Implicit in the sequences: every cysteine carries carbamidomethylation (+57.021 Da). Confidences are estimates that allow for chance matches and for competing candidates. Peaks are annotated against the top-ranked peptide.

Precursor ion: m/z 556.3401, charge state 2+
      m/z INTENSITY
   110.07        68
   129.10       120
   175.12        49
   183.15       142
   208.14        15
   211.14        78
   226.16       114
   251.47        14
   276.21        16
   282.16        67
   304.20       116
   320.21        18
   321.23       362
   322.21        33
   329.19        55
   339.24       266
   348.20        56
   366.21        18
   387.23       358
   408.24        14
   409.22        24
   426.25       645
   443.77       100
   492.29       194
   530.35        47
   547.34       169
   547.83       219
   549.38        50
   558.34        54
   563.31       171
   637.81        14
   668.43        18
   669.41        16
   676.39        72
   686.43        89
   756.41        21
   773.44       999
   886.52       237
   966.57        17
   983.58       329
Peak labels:
- 175.12: y1
- 329.19: y3
- 426.25: y4
- 563.31: y5
- 282.16: y5 2+
- 676.39: y6
- 773.44: y7
- 387.23: y7 2+
- 886.52: y8
- 443.77: y8 2+
- 983.58: y9
- 492.29: y9 2+
- 226.16: b2
- 339.24: b3
- 549.38: b5
- 686.43: b6
- 408.24: y4-H2O
- 409.22: y4-NH3
- 756.41: y7-NH3
- 208.14: b2-H2O
- 321.23: b3-H2O
- 322.21: b3-NH3
- 668.43: b6-H2O
- 669.41: b6-NH3
- 547.34: parent-H2O 2+
- 547.83: parent-NH3 2+
- 183.15: int(PL-CO)
- 211.14: int(PL)
- 348.20: int(PLH)
- 558.34: int(PLPLH)
- 110.07: immonium H
Ranking: {"KPLPLHPPGR": 0.99}
Modified residues: none; Formula: C52H86N16O11; Protein: Carbohydrate sulfotransferase 14 (CHST14, Q8NCH0); Species: Homo sapiens; Neutral mass: 1110.666 Da

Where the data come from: In terms of species, the sample is from Homo sapiens. Peptide fragmentation: HCD.